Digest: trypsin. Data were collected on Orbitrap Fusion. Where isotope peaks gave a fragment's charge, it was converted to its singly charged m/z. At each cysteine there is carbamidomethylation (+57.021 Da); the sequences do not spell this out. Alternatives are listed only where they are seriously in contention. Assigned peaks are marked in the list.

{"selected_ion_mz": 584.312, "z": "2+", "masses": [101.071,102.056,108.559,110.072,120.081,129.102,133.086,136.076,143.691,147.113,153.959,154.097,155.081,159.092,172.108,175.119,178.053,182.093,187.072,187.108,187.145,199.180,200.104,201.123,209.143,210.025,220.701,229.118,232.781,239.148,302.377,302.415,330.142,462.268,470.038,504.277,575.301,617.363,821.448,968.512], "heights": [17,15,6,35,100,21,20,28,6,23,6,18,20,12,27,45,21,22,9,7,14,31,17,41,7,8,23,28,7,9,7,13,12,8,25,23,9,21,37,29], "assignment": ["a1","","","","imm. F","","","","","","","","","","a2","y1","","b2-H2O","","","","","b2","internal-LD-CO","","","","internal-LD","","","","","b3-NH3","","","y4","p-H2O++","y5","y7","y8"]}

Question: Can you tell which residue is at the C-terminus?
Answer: Arginine (R).

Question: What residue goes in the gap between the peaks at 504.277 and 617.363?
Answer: Between the peaks lies a gap of 113.086, matching leucine or isoleucine (L/I), for which the residue mass is 113.084.

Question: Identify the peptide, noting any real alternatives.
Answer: QAFGFLTLDR - 99%